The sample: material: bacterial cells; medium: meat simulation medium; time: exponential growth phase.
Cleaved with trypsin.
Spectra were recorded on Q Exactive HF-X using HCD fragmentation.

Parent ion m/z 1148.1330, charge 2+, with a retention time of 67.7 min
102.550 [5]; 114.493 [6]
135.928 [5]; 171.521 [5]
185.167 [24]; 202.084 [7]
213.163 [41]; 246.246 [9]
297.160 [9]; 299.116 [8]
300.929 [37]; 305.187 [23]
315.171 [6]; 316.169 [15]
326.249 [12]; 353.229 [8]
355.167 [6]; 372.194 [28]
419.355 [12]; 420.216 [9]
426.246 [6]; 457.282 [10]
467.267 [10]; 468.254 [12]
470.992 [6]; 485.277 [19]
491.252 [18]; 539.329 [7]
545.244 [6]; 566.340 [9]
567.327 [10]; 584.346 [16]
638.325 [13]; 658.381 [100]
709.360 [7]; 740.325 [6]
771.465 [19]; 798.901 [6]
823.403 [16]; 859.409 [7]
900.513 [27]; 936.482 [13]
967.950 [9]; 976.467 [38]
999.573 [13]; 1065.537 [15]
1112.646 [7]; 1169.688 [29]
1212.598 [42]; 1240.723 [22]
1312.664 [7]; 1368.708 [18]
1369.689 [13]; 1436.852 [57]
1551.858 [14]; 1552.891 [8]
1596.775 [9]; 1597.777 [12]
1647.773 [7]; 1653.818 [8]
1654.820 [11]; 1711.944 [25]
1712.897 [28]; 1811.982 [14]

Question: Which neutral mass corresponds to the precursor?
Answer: The calculation (m/z − 1.00728) × 2 returns 2294.251 Da.

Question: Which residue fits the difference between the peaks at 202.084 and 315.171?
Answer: The difference is 113.087, which corresponds to leucine or isoleucine (L/I), residue mass 113.084.

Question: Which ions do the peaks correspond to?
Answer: int(LV-CO) 185.167, b2 202.084, int(LV) 213.163, b3-H2O 297.160, b3 315.171, b4-NH3 355.167, b4 372.194, a5 457.282, b5-H2O 467.267, b5-NH3 468.254, b5 485.277, b6-H2O 566.340, b6-NH3 567.327, b6 584.346, y5 658.381, y6 771.465, b8 859.409, y7 900.513, y8 999.573, y9 1112.646, y10 1169.688, y11 1240.723, y13 1436.852, y14 1551.858

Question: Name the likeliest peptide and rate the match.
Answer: NSLGLVC[Carbamidomethyl]DPVAGLVEIPC[Carbamidomethyl]IIR (prob. 99%)

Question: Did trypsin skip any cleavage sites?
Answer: It has none.